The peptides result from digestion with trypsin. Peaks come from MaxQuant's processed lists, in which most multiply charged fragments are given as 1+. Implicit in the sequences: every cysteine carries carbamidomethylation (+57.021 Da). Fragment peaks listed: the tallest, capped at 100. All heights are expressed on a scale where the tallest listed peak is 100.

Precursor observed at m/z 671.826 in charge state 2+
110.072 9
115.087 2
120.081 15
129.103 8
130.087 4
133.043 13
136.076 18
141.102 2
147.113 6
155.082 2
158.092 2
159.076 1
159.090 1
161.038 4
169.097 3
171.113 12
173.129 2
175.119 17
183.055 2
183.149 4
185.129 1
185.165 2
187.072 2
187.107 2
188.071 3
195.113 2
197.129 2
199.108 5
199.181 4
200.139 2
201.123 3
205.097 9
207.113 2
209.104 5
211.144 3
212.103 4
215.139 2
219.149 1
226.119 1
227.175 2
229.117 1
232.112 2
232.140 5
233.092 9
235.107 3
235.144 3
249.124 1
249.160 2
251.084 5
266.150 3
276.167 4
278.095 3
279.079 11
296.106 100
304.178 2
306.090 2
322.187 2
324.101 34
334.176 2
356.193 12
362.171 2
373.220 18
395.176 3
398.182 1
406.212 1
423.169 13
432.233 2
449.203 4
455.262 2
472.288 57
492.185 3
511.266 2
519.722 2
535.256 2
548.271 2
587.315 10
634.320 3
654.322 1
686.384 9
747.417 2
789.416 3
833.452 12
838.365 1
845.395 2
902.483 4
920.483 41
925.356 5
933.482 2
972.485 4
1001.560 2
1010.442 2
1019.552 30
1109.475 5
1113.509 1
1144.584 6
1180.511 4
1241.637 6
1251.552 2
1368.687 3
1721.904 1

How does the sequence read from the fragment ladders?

Precursor m/z 671.826, charge 2+, neutral mass 1341.637 Da.

y ions in order from the C-terminus, measured from water plus a proton (19.018):
y1 175.119: +156.101 = R
y2 276.167: +101.048 = T
y3 373.220: +97.053 = P
y4 472.288: +99.068 = V
y5 587.315: +115.027 = D
y6 686.384: +99.069 = V
y7 833.452: +147.068 = F
y8 920.483: +87.031 = S
y9 1019.552: +99.069 = V
From: last y ion; to: whole peptide (MH+); difference: 323.09 = possibly C(+57.02) + Y

b series from the N-terminal end, starting value H+ (1.007):
b2 324.101: +323.094 = possibly C(+57.02) + Y
b3 423.169: +99.068 = V

So far the sequence reads <gap 323.094>VSFVDVPTR, with masses in place of the unread parts.

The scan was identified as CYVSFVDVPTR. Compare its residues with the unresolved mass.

Gap 323.094 -> C[+57.0215]Y (323.094)
Its calculated mass is 1341.639 Da, and the precursor gives 1341.637.

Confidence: confident
Assignments: 175.12 is y1 | 276.17 is y2 | 373.22 is y3 | 472.29 is y4 | 587.32 is y5 | 686.38 is y6 | 833.45 is y7 | 920.48 is y8 | 1019.55 is y9 | 324.10 is b2 | 423.17 is b3 | 158.09 is y1-NH3 | 356.19 is y3-NH3 | 455.26 is y4-NH3 | 306.09 is b2-H2O | 133.04 is a1 | 296.11 is a2 | 395.18 is a3 | 169.10 is VS-H2O internal | 171.11 is PT-CO internal | 187.11 is VS internal | 197.13 is VP internal | 199.11 is PT internal | 207.11 is SF-CO internal | 235.11 is SF internal | 334.18 is VSF internal | 362.17 is FVD internal | 449.20 is SFVD internal | 120.08 is imm F | 136.08 is imm Y